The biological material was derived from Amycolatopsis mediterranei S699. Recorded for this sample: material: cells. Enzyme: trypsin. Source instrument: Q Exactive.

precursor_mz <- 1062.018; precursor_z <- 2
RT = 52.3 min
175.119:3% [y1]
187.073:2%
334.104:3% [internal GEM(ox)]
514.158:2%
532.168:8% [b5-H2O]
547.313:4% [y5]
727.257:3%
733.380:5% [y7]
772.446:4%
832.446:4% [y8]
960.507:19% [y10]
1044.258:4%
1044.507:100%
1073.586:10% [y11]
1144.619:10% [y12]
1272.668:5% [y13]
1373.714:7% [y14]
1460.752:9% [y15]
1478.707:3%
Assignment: ESGEM(ox)ISTQALGAVADSSVVR
Estimated probability: 0.99
Other possibilities: none found
PTMs: oxidation on M5
Elemental formula: C86H147N25O35S
Intensity explained: 42%
Taxon: Amycolatopsis mediterranei
Observed mass: 2122.021 Da
Residues the ladder does not order: E1-I6, G12-A13, A15-D16, S17-V20